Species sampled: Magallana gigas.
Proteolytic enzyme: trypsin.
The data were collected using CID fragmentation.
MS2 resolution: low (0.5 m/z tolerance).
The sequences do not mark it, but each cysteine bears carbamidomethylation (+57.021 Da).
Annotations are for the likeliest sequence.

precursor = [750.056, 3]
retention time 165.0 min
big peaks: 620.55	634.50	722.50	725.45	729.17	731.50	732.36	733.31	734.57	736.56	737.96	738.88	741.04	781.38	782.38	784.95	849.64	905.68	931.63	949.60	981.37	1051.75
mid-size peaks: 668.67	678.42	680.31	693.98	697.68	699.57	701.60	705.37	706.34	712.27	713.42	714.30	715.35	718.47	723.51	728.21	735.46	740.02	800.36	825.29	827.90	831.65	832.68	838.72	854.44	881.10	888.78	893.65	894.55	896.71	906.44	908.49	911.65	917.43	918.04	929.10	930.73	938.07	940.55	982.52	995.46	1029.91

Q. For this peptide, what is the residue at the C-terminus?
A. K = lysine.

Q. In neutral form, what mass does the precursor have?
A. In daltons, 2247.146, from (m/z − 1.00728) × 3.

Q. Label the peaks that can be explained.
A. b11^2+ 634.50, y6 680.31, b6 or y13^2+ 712.27, b13^2+ 734.57, y7 781.38, y7 isotope 782.38, b14^2+ 784.95, b7 or y15^2+ 825.29, b15^2+ 849.64, b17^2+ 949.60, y9 981.37, y9 isotope 982.52, b19^2+ 1051.75

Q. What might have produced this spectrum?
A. AQDFHIILDDVSITELSFGK
Assignment confidence: 99%

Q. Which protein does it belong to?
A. Prohibitin (A0A8W8K0N9), residues 169 to 188.